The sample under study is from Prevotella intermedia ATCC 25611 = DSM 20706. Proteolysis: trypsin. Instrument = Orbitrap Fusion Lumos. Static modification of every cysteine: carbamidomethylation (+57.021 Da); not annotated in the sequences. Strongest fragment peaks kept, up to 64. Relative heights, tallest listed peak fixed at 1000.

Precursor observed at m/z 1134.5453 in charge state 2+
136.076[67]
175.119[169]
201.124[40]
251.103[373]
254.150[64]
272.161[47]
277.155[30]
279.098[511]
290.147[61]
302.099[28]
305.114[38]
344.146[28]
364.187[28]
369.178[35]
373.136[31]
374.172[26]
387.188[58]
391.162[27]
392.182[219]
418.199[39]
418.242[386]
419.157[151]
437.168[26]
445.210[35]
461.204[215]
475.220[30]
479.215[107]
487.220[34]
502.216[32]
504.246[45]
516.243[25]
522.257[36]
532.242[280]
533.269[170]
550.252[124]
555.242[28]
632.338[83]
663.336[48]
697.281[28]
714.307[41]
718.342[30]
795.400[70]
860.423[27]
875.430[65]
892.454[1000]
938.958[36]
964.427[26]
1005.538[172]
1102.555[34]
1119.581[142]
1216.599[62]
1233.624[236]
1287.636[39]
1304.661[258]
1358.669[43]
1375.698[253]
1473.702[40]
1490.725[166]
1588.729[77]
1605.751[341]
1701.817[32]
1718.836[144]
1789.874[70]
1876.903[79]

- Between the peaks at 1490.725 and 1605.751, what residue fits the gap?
  It works out to 115.026, which fits aspartate (D) (residue mass 115.027).

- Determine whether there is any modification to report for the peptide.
  No modification to report.

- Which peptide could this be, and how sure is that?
  #1 DYLSAIDDAANNLPYVDKDR (prob. 99%)

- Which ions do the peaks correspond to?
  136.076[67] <imm. Y>
175.119[169] <y1>
201.124[40] <internal-LS>
251.103[373] <a2>
254.150[64] <internal-LSA-H2O>
272.161[47] <internal-LSA>
277.155[30] <internal-YL>
279.098[511] <b2>
290.147[61] <y2>
302.099[28] <internal-DDA>
305.114[38] <?>
344.146[28] <internal-IDD>
364.187[28] <a3>
369.178[35] <?>
373.136[31] <internal-DDAA>
374.172[26] <b3-H2O>
387.188[58] <internal-SAID>
391.162[27] <?>
392.182[219] <b3>
418.199[39] <?>
418.242[386] <y3>
419.157[151] <?>
437.168[26] <?>
445.210[35] <?>
461.204[215] <b4-H2O>
475.220[30] <internal-PYVD>
479.215[107] <b4>
487.220[34] <?>
502.216[32] <?>
504.246[45] <?>
516.243[25] <y4-NH3>
522.257[36] <a5>
532.242[280] <b5-H2O>
533.269[170] <y4>
550.252[124] <b5>
555.242[28] <?>
632.338[83] <y5>
663.336[48] <b6>
697.281[28] <?>
714.307[41] <?>
718.342[30] <internal-PYVDKD>
795.400[70] <y6>
860.423[27] <?>
875.430[65] <y7-NH3>
892.454[1000] <y7>
938.958[36] <y17^2+>
964.427[26] <b9>
1005.538[172] <y8>
1102.555[34] <y9-NH3>
1119.581[142] <y9>
1216.599[62] <y10-NH3>
1233.624[236] <y10>
1287.636[39] <y11-NH3>
1304.661[258] <y11>
1358.669[43] <y12-NH3>
1375.698[253] <y12>
1473.702[40] <?>
1490.725[166] <y13>
1588.729[77] <y14-NH3>
1605.751[341] <y14>
1701.817[32] <y15-NH3>
1718.836[144] <y15>
1789.874[70] <y16>
1876.903[79] <y17>

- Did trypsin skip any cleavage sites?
  Yes; the enzyme missed 1, after K18.